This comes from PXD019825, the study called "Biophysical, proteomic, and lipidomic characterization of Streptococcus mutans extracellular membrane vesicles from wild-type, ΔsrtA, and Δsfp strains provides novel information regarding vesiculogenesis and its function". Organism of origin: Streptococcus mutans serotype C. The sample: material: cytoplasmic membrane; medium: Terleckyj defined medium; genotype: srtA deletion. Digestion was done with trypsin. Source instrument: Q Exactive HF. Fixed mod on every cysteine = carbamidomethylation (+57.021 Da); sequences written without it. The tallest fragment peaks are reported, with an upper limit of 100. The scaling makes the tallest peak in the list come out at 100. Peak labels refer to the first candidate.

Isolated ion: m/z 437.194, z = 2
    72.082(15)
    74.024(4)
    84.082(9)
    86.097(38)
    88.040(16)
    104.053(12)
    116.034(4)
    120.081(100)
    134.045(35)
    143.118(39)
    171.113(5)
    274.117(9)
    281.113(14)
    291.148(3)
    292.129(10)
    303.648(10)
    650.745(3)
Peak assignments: 120.081 immonium F; 143.118 a2; 86.097 immonium L/I; 134.045 y1; 88.040 immonium D; 281.113 y2; 104.053 immonium M; 292.129 int FGS; 274.117 int FGS-H2O; 171.113 b2; 116.034 y1-H2O
Match: GIFGSMFD [90%]
Calculated monoisotopic mass: 872.3738 Da | Protein: Cell division protein FtsA (ftsA, A0AAX1JZP4) | Position in protein: 446-453 | Organism: Streptococcus mutans | Order taken from the database: G1-I2, F3-M6